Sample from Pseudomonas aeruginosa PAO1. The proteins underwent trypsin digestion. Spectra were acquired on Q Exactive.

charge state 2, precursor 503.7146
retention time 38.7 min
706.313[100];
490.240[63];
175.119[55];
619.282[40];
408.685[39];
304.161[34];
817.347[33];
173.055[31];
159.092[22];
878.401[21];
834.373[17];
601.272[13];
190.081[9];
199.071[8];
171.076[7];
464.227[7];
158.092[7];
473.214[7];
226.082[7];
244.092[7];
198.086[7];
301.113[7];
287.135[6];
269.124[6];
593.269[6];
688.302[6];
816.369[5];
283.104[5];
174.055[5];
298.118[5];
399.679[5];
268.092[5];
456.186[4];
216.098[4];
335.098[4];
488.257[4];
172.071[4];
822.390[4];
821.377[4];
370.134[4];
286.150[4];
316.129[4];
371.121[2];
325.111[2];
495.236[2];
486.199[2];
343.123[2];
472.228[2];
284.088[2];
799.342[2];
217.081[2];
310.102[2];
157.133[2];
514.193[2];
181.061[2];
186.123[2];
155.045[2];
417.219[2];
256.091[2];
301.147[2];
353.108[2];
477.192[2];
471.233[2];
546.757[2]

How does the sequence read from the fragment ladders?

The precursor appears at m/z 503.7146 with charge 2+; its neutral mass is 1005.415 Da.

Reading the y ions from the C-terminus, with water plus a proton (19.018) as the start:
y1 175.119: +156.101 = R
y2 304.161: +129.042 = E
y3 490.240: +186.079 = W
y4 619.282: +129.042 = E
y5 706.313: +87.031 = S
y6 834.373: +128.060 = Q
MH+ exceeds the last y ion by 172.05, corresponding to perhaps D + G (order unknown)

b series | from N-terminus | start H+ (1.007):
b2 173.055: +172.048 = perhaps D + G (order unknown)
b3 301.113: +128.058 = Q

That gives {172.048}QSEWER; these steps do not settle the rest.

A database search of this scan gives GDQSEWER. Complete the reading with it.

GD weighs 172.048, for the gap of 172.048.
The whole peptide comes to 1005.415 Da, against 1005.415 measured.

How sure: 99%
Explained peaks: 155.05 [b2-H2O]; 158.09 [y1-NH3]; 159.09 [imm(W)]; 173.06 [b2]; 175.12 [y1]; 198.09 [QS-H2O internal]; 199.07 [SE-H2O internal]; 216.10 [QS internal]; 217.08 [SE internal]; 244.09 [DQ internal]; 283.10 [b3-H2O]; 284.09 [b3-NH3]; 286.15 [y2-H2O]; 287.14 [y2-NH3]; 298.12 [EW-H2O internal]; 301.11 [b3]; 304.16 [y2]; 316.13 [EW internal]; 370.13 [b4-H2O]; 371.12 [b4-NH3]; 408.69 [y6-H2O^2+]; 472.23 [y3-H2O]; 473.21 [y3-NH3]; 490.24 [y3]; 601.27 [y4-H2O]; 619.28 [y4]; 688.30 [y5-H2O]; 706.31 [y5]; 816.37 [y6-H2O]; 817.35 [y6-NH3]; 834.37 [y6]